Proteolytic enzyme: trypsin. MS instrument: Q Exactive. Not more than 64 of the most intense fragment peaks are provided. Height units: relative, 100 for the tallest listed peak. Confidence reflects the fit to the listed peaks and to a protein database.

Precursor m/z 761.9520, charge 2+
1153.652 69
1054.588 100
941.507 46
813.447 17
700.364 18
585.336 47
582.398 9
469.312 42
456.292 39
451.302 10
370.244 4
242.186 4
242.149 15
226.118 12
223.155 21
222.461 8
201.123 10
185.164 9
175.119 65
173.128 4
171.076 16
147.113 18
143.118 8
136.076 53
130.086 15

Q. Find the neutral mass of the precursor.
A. 1521.889 Da, obtained as 2 × (m/z − 1.00728).

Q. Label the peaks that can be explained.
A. {"175.119": "y1", "456.292": "y4", "585.336": "y5", "700.364": "y6", "813.447": "y7", "941.507": "y8", "1054.588": "y9", "1153.652": "y10", "242.149": "b3", "370.244": "b4", "469.312": "b5", "582.398": "b6", "451.302": "b5-H2O", "242.186": "int IK"}

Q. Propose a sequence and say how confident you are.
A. AGIKVIQIDEPAIR
Certainty: almost certain

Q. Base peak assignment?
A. What appears at m/z 1054.588 is y9, namely the last 9 residues (IQIDEPAIR), charge 1+.

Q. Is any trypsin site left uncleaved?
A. Missed after K4; count 1.

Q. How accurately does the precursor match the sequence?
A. The mass error is +1.0 ppm, as the calculated m/z is 761.9512.

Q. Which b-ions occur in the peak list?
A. b3, b4, b5 and b6.